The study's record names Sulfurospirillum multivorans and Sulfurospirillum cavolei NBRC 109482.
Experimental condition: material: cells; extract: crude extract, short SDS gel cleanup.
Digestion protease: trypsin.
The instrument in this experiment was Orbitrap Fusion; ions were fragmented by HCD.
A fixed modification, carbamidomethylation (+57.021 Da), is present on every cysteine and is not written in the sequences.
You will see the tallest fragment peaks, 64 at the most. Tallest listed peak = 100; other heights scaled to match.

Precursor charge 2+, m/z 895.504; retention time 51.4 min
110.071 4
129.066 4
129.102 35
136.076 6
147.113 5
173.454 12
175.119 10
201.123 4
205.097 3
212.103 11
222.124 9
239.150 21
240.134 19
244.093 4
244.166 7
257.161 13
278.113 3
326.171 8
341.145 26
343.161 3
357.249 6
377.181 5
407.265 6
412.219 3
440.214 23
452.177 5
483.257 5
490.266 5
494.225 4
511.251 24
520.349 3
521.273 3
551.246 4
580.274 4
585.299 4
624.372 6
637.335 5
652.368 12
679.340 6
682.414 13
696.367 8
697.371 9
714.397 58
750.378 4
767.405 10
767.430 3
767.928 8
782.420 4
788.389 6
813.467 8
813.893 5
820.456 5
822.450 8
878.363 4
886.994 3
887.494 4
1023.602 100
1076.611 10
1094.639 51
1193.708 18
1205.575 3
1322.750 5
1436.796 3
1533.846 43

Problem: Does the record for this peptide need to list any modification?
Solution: No reportable modification.

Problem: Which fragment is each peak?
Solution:
175.119  y_1
714.397  y_6
813.467  y_7
1023.602  y_9
1094.639  y_10
1193.708  y_11
1322.750  y_12
1436.796  y_13
1533.846  y_14
767.430  y_14^2+
257.161  b_2
696.367  b_6
767.405  b_7
1076.611  b_10
697.371  y_6-NH3
822.450  y_15-H2O^2+
239.150  b_2-H2O
240.134  b_2-NH3
580.274  b_5-NH3
679.340  b_6-NH3
750.378  b_7-NH3
886.994  prec-NH3^2+
212.103  internal PN
244.093  internal NE
341.145  internal PNE
343.161  internal NEV
407.265  internal PIVP
440.214  internal PNEV
511.251  internal PNEVA
887.494  prec-NH3^2+ isotope

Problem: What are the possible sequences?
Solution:
1. KQPNEVAPIVPPLMTR (0.99)

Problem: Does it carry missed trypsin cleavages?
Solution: 1 left uncut: after K1.

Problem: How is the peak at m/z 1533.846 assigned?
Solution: m/z 1533.846 is y_14: the last 14 residues (PNEVAPIVPPLMTR), charge 1+.

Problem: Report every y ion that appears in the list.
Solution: y1, y6, y7, y9, y10, y11, y12, y13 and y14.

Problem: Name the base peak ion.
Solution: The ion observed at m/z 1023.602 is y_9. It represents the last 9 residues (PIVPPLMTR), charge 1+.